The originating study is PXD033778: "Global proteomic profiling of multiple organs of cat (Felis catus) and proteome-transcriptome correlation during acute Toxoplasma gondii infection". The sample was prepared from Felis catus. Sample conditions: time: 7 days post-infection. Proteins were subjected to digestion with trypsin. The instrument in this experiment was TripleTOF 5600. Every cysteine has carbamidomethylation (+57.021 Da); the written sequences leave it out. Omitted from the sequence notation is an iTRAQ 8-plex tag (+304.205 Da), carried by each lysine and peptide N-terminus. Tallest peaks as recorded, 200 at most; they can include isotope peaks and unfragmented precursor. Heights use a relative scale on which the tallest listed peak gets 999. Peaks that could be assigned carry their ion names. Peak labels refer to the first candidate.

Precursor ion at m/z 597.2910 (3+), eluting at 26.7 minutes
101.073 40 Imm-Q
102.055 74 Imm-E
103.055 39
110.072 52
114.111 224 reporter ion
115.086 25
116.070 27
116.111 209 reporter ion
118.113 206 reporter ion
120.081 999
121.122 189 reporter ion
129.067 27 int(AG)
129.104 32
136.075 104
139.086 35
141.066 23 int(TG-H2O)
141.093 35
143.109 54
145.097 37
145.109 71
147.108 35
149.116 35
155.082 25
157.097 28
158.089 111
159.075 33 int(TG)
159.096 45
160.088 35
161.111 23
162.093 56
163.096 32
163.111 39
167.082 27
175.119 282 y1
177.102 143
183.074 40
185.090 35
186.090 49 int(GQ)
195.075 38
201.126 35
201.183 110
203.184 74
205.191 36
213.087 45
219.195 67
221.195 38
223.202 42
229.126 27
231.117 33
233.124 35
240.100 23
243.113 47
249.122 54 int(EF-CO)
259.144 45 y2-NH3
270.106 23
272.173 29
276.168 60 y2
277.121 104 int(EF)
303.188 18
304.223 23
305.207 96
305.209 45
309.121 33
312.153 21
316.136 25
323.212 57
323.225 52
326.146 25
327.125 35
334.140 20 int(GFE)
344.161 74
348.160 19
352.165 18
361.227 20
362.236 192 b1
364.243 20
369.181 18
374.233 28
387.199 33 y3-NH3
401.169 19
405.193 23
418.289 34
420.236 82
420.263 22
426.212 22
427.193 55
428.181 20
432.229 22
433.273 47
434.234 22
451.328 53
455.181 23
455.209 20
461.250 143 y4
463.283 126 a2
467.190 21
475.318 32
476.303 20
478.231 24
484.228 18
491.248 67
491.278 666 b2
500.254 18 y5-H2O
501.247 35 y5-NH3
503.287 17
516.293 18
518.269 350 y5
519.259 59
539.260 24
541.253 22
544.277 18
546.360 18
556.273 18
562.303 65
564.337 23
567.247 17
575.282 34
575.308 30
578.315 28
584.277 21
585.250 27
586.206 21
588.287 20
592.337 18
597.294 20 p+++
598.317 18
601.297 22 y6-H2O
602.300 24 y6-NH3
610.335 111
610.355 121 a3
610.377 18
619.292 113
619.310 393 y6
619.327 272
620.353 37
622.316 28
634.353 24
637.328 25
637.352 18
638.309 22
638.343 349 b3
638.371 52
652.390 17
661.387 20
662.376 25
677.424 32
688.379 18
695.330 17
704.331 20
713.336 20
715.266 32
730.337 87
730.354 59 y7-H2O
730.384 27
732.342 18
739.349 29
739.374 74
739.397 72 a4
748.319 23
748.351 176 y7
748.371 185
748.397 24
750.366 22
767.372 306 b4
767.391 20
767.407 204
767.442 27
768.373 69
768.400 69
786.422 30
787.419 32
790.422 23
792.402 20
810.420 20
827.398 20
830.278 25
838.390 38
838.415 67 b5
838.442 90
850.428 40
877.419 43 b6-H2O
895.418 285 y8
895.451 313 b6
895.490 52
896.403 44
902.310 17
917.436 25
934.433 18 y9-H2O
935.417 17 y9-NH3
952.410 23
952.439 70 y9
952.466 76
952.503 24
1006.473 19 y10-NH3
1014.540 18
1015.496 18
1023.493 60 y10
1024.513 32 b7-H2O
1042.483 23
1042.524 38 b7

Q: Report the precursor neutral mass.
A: That works out to 1788.851 Da: (m/z − 1.00728) × 3.

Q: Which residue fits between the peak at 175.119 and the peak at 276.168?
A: Spacing 101.049 -> threonine (T), residue mass 101.048.

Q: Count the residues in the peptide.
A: Number of residues: 14.

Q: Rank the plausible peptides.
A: GEFEAGFETGGQTR
Conf.: 0.99

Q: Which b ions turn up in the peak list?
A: b1, b2, b3, b4, b5, b6 and b7.

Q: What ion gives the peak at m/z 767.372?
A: The signal at m/z 767.372 corresponds to b4, namely the first 4 residues (GEFE), charge 1+.

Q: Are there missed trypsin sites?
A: It has none.

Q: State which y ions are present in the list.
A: y1, y2, y4, y5, y6, y7, y8, y9 and y10.